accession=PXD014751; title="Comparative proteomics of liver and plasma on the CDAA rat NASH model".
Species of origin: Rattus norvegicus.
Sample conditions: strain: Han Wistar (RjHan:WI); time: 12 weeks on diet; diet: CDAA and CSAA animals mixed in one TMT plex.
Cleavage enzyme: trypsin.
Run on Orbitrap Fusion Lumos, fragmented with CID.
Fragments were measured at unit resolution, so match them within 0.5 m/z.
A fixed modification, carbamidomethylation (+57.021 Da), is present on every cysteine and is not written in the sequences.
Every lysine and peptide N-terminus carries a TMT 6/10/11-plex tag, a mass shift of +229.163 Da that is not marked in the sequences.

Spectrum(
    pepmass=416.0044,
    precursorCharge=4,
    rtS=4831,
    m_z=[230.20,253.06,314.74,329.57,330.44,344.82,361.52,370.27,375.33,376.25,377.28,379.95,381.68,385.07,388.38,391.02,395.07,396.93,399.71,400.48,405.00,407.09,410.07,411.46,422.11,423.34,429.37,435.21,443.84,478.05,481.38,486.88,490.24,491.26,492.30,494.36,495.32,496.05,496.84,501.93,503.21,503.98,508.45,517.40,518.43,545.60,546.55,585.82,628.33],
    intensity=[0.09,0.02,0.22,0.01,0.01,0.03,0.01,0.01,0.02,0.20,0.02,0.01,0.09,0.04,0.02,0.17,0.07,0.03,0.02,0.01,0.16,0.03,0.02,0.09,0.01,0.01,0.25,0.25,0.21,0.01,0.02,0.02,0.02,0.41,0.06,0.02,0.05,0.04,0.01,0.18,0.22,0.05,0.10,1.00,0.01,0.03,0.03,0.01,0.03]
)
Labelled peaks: y1 = 376.25 | y2 = 491.26 | y3 = 628.33 | y3(2+) = 314.74 | y4(2+) = 388.38 | b2(2+) = 344.82 | b4(2+) = 443.84 | b5(2+) = 517.40 | b6(3+) = 391.02 | b7(3+) = 429.37 | b5-H2O(2+) = 508.45 | p-H2O(4+) = 411.46 | y1 13C = 377.28 | y2 13C = 492.30
Match: KTPTFHDK
Posterior probability: 95%
PTMs: only the fixed ones
Chemical formula: C68[13C]12H128N15[15N]3O19
Calculated monoisotopic mass: 1659.9917 Da
Error: -1.9 ppm
Share of listed intensity explained: 63%
Bond coverage: 5 of 7
Order taken from the database: K1-T2, P3-T4